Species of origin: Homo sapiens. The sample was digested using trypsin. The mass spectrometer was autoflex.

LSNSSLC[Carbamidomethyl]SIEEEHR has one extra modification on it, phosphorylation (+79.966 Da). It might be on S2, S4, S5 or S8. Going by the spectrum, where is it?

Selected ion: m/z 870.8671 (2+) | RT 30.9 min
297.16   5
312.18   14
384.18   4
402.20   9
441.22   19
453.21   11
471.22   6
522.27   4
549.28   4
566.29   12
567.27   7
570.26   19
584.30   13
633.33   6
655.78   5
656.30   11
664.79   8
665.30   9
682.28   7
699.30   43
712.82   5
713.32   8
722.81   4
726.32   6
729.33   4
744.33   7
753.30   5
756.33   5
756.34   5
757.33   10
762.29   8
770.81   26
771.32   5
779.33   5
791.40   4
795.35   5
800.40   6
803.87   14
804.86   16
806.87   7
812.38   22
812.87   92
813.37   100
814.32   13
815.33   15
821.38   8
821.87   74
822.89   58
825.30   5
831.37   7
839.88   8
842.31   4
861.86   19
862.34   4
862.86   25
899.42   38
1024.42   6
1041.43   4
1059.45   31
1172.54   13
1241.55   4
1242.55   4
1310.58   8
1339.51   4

site: S5 | peptide: LSNSS[Phospho]LC[Carbamidomethyl]SIEEEHR. On the basis of b4 at 402.20 and y10 at 1339.51, the site that fits is S5, not S4. Compatible with b4 at 402.20, y12 2+ at 770.81 and y10 at 1339.51: S5. Not compatible: S2. Localization to S5 is in line with y7 at 899.42, y8 at 1059.45 and y9 at 1172.54; localization to S8 is not.

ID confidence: secure
Peak assignments: y2 = 312.18, y3 = 441.22, y4 = 570.26, y5 = 699.30, y6 = 812.38, y7 = 899.42, y8 = 1059.45, y9 = 1172.54, y10 = 1339.51, y12 2+ = 770.81, y13 2+ = 814.32, b4 = 402.20, b6 = 682.28, b7 = 842.31, y6-NH3 = 795.35, y8-H2O = 1041.43, y10-H3PO4 = 1241.55, y11-H3PO4 2+ = 664.79, y12-NH3 2+ = 762.29, b3-H2O = 297.16, b4-H2O = 384.18, b5-H3PO4 = 471.22, b6-H3PO4 = 584.30, b7-H3PO4 = 744.33, b8-H3PO4 = 831.37, b9-H2O = 1024.42, parent-H3PO4 2+ = 821.87, parent-H2O 2+ = 861.86, parent-NH3 2+ = 862.34, y11-H3PO4 2+ isotope = 665.30, y10-H3PO4 isotope = 1242.55